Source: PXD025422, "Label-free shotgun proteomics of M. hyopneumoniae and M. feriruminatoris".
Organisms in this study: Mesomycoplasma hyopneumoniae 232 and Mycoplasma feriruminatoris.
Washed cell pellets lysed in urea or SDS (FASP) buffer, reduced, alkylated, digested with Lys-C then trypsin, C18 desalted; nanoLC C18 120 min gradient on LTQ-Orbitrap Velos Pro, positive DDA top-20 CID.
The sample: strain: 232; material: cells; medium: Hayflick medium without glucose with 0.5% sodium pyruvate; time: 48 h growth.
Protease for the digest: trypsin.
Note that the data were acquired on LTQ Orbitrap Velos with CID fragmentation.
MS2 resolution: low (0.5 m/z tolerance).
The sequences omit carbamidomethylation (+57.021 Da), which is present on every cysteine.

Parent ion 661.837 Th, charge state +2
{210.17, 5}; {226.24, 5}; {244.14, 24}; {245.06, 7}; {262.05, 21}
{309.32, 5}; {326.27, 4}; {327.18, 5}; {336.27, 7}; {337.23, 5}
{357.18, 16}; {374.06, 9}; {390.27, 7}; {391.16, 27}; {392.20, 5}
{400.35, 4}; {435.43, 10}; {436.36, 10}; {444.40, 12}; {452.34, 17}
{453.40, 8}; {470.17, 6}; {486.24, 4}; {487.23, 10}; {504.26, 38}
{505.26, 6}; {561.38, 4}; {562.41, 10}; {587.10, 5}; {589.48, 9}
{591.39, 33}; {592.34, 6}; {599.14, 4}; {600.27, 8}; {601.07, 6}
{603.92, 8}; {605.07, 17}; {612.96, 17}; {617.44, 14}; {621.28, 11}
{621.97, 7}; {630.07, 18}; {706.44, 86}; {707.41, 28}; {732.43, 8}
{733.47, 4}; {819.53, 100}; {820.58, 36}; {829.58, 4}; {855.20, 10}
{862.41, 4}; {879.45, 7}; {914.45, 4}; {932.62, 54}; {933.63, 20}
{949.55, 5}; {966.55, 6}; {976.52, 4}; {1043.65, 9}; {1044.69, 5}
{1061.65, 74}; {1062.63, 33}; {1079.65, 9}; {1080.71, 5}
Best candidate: NM[Oxidation]ELIDFSLPK (confidence 0.99)
Mods: oxidation on M2
Molecular formula: C59H95N13O19S
Monoisotopic mass: 1321.6588 Da
Share of listed intensity explained: 77%
Bonds covered: 9 of 10
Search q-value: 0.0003
Observed mass: 1321.659 Da
Identified fragments:
  226.24 y_2-18
  244.14 b_2-18 or y_2
  262.05 b_2
  357.18 y_3
  374.06 b_3-17
  391.16 b_3
  392.20 b_3 M+1
  444.40 y_4
  486.24 b_4-18
  487.23 b_4-17
  504.26 b_4
  505.26 b_4 M+1
  591.39 y_5
  592.34 y_5 M+1
  600.27 b_5-17
  605.07 y_10(2+)
  617.44 b_5
  706.44 y_6
  707.41 y_6 M+1
  732.43 b_6
  733.47 b_6 M+1
  819.53 y_7
  820.58 y_7 M+1
  862.41 b_7-17
  879.45 b_7
  932.62 y_8
  933.63 y_8 M+1
  949.55 b_8-17
  966.55 b_8
  1043.65 y_9-18
  1061.65 y_9
  1062.63 y_9 M+1
  1079.65 b_9
  1080.71 b_9 M+1